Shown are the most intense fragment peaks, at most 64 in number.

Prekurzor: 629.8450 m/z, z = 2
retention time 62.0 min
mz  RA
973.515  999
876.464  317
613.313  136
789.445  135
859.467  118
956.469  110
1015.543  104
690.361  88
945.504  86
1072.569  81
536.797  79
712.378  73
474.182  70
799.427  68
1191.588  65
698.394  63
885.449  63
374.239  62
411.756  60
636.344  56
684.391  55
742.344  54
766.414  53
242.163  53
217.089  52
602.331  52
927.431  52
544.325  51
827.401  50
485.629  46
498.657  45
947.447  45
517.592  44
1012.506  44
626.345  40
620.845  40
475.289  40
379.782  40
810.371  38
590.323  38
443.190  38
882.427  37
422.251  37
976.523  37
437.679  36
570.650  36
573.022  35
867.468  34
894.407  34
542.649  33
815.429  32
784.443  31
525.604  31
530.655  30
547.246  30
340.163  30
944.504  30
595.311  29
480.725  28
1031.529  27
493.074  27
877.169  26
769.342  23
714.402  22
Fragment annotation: 690.361 is y(6)+, 789.445 is y(7)+ +V, 876.464 is y(8)+ +S, 973.515 is y(9)+ +P, 1072.569 is y(10)+ +V, 536.797 is y(10)++, 620.845 is p-H2O++, 613.313 is int. PSVTDL
Shortlist:
#1 SVVPSVTDLVDK (90%)
Modifications: none
Chemical formula: C55H95N13O20
Monoisotopic mass: 1257.6816 Da
Precursor error: -4.9 ppm
Share of listed intensity explained: 41%
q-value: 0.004
Neutral mass: 1257.675 Da

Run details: Proteolytic enzyme: trypsin. Data were collected on timsTOF Pro.